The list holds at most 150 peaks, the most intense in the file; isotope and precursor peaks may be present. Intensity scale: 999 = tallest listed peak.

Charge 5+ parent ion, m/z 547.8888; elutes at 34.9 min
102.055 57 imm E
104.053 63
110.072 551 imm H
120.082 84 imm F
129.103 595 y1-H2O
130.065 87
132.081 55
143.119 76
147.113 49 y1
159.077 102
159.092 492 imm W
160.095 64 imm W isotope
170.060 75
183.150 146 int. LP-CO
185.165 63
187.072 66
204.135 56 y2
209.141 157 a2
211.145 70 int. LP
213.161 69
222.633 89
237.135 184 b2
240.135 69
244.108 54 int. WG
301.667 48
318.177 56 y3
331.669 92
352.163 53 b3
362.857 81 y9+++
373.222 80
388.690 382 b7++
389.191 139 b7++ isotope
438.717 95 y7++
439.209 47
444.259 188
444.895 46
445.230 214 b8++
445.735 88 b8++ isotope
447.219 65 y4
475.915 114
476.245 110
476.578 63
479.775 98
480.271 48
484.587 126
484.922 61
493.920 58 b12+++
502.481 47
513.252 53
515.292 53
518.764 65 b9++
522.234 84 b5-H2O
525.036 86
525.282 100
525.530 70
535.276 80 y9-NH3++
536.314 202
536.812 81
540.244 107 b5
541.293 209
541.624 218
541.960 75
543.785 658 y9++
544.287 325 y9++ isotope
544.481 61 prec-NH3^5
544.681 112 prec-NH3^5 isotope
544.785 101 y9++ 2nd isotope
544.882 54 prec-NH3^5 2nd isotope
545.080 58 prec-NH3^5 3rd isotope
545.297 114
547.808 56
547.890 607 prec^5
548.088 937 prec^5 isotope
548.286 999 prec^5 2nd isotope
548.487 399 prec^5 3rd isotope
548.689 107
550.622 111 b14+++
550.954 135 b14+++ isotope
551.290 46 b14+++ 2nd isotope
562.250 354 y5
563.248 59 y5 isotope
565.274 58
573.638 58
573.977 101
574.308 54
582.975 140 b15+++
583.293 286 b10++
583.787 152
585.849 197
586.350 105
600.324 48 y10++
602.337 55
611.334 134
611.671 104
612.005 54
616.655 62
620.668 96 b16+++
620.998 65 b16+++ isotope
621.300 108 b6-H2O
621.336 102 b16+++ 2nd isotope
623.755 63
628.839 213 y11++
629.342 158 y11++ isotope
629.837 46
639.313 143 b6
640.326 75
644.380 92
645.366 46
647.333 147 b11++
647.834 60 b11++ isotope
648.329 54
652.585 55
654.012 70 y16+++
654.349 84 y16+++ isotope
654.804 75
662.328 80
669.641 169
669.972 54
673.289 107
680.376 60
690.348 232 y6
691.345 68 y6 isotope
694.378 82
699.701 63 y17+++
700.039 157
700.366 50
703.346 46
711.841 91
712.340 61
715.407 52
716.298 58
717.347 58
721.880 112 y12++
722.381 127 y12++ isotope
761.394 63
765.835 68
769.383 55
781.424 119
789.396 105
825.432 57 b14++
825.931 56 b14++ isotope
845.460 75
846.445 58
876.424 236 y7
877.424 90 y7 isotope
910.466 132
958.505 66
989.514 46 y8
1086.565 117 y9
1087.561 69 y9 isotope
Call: HVDSTVHLFEKWGLPIWKDENGK
Posterior probability: 0.99
Alternatives: -
Backbone bonds with an ion: 20 of 22

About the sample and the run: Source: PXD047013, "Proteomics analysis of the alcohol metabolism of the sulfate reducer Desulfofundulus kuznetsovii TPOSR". The sample was taken from Desulfofundulus sp. TPOSR. Recorded for this sample: strain: TPOSR (DSM 110707); genome: GCF_011393055.1; material: cells; treatment: lactate (20 mM) as electron donor; time: mid-exponential phase. The protein sample was treated with trypsin for digestion. Spectra from Orbitrap Exploris 480, fragmentation method HCD.